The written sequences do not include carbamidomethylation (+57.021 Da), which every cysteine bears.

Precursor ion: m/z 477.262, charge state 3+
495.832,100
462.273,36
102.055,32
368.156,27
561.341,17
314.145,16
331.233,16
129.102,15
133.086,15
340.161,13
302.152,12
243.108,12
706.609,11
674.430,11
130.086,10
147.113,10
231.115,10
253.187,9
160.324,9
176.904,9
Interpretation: AGNAALEEIVMAIK
Probability correct: 0.99
Monoisotopic mass: 1428.7647 Da | Share of listed intensity explained: 55% | Bonds covered: 7 of 13 | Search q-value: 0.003 | Residues the ladder does not order: A1-N3, A5-E8, A12-I13
Fragment assignments: imm E 102.055, y1-H2O 129.102, y1-NH3 130.086, y1 147.113, b3 243.108, int VMA 302.152, b4 314.145, y3 331.233, b5-NH3 368.156, y4 462.273, y5 561.341, y6 674.430

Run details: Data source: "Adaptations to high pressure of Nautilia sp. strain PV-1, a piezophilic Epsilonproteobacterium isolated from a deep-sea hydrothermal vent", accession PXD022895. Sampled organism(s): Nautilia sp. PV-1. Sample details: strain: PV-1; material: cells; genome: NZ_CP026530. The proteins were cleaved with trypsin. Note that the instrument was Q Exactive HF.